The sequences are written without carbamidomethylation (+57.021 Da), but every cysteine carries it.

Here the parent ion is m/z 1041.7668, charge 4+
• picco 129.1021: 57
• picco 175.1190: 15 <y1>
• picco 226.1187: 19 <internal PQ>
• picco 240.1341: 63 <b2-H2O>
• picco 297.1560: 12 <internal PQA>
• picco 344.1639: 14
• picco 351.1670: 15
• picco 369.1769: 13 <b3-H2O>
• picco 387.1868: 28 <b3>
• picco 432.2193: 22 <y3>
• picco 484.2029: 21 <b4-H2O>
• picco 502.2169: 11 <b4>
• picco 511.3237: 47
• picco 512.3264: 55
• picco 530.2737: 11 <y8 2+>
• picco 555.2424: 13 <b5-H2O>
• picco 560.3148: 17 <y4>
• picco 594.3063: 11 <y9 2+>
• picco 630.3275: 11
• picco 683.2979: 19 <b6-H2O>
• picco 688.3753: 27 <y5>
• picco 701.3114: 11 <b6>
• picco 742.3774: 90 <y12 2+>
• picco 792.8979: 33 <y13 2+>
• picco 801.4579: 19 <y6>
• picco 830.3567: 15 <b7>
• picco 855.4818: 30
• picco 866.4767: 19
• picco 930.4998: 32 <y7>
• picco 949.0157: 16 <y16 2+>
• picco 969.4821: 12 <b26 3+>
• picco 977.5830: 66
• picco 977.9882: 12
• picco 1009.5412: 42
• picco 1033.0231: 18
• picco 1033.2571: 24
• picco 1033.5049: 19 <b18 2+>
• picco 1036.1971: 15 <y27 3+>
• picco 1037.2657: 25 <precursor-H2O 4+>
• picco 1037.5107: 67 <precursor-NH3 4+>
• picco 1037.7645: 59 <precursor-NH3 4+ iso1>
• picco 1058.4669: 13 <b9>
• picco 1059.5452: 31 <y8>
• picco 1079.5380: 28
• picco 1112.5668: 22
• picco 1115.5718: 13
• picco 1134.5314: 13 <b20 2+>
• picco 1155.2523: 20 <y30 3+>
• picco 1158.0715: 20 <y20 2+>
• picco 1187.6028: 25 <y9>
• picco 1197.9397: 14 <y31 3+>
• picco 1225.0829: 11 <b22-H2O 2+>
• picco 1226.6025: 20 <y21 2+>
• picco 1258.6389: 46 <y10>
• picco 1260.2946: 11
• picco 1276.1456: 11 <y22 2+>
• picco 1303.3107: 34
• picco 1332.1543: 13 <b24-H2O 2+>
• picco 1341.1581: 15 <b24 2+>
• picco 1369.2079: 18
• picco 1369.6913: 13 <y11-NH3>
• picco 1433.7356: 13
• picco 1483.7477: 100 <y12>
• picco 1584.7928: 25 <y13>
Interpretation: EKEDAQEVELQEGKVHSESDKAITPQAQEELQKQER
Estimated confidence: 99%
Molecular formula: C173H283N51O68; Calculated mass: 4163.0255 Da; Precursor mass error: +3.0 ppm; Cleavages seen: 22 of 35; Protein's organism: Homo sapiens

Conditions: Sample source (organism): Homo sapiens. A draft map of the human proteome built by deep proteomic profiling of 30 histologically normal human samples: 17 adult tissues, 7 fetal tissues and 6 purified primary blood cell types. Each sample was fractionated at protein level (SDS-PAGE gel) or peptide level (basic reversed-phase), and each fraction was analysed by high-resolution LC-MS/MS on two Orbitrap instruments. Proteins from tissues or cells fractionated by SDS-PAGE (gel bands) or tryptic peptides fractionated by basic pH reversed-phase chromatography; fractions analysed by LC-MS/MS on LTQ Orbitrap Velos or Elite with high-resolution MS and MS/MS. Sample details: clinical group: histologically normal; time: fetal; material: ovary; extract: basic reversed-phase peptide fractionation; method: basic reversed-phase fractionation, LTQ Orbitrap Elite; fraction: 11. Digestion of the proteins employed trypsin. Tandem mass spectra were obtained by HCD.